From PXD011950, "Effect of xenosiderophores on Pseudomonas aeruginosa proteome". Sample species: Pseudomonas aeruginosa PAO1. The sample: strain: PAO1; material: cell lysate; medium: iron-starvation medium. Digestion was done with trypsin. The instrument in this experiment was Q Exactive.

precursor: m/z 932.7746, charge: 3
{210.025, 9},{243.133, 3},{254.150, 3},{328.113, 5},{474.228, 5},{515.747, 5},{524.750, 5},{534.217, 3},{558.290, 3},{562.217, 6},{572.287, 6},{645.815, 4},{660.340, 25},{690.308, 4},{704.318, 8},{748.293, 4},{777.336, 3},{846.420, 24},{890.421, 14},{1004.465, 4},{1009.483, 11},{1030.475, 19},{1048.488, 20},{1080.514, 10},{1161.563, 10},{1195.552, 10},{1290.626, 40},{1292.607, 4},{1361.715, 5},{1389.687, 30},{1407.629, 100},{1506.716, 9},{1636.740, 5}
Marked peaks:
243.13: int. IE
328.11: int. PDD
474.23: b4
515.75: b10-H2O 2+
524.75: b10 2+
562.22: int. PDDAY
572.29: b11-H2O 2+
645.82: b12 2+
660.34: y6
690.31: b6
704.32: y12 2+
748.29: int. PDDAYW
777.34: b7
846.42: y7
890.42: b8
1009.48: y8
1030.48: b10-H2O
1048.49: b10
1080.51: y9
1161.56: b11
1195.55: y10
1290.63: b12
1389.69: b13
1407.63: y12
1506.72: y13
Hits:
* SRTETDSLGTIEVPDDAYWGAQTQR - confident, 99%
Chemical formula: C118H182N34O45
Precursor mass error: +0.8 ppm
Share of listed intensity explained: 91%
Bond coverage: 13 of 24
Protein: Fumarate hydratase class II 1 (fumC1, Q9I587)
Protein positions: 2-26
Protein's organism: Pseudomonas aeruginosa
Measured neutral mass: 2795.302 Da
Stretches of unproven order: S1-E4, T5-D6, G9-T10, P14-D15, G20-R25